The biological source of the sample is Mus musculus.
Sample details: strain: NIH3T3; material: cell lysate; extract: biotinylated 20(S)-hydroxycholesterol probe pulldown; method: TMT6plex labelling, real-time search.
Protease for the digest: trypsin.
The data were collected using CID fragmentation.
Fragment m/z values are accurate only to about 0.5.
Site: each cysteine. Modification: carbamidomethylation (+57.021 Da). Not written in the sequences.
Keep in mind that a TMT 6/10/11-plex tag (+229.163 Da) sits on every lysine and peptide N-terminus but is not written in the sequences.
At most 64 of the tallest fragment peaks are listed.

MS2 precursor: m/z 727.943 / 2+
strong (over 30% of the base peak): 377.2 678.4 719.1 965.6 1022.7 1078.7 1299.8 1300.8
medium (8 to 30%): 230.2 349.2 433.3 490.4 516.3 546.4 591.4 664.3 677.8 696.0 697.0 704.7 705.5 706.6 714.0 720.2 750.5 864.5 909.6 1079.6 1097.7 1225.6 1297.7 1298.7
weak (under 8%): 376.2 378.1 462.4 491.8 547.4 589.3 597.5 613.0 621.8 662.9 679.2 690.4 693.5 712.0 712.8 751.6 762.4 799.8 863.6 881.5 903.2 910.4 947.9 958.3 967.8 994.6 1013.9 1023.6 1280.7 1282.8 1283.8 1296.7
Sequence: FLTNGFLGK
Certainty: 99%
Elemental formula: C64[13C]8H113N13[15N]2O16; Monoisotopic mass: 1453.8699 Da; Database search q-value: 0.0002; Organism: Mus musculus
Labelled peaks:
ion	m/z
parent-H2O(2+)	719.1
y8	1078.7
b7	1022.7
y7	965.6
b1	377.2
y2	433.3
y6	864.5
y5	750.5
b6	909.6
b4	705.5
y3	546.4
b2	490.4
b3	591.4
a1	349.2
y4	693.5
y1	376.2
a7	994.6
a6	881.5
a2	462.4
b5	762.4
y3 M+1	547.4
b6 M+1	910.4
b7 M+1	1023.6
y5 M+1	751.6
b1 M+1	378.1